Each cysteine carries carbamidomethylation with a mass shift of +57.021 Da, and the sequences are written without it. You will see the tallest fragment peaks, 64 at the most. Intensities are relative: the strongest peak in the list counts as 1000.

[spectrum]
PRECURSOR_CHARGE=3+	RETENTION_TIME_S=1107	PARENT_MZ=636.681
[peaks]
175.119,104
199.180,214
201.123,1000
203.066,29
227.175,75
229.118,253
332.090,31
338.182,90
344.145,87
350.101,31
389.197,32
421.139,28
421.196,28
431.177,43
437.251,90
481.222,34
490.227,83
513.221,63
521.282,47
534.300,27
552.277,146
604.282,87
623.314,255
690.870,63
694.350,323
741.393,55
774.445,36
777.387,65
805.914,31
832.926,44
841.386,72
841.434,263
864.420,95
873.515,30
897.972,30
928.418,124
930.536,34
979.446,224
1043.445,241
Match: IIAETGAGQHGVATATIAAR (confidence 0.99)
Elemental formula: C81H138N26O27 | Calculated monoisotopic mass: 1907.0225 Da | Share of listed intensity explained: 22% | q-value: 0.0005 | Observed mass: 1907.021 Da | Order not shown by the fragments: G6-Q9, A13-A19
Peak annotations:
  175.119 y(1)
  774.445 y(8)
  873.515 y(9)
  930.536 y(10)
  534.300 y(11)(2+)
  690.870 y(15)(2+)
  741.393 y(16)(2+)
  805.914 y(17)(2+)
  897.972 y(19)(2+)
  227.175 b(2)
  841.434 b(9)
  832.926 y(18)-17(2+)
  199.180 a(2)
Further peaks fit a co-eluting peptide: DIDSM(ox)AADVYR (2+), giving b(2) 229.118, y(2) 338.182, b(3) 344.145, b(4) 431.177, y(3) 437.251, y(4) 552.277, y(5) 623.314, y(6) 694.350, y(7) 841.386, y(8) 928.418, y(9) 1043.445

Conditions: Peptides were generated by digestion with trypsin. The instrument was Orbitrap Astral.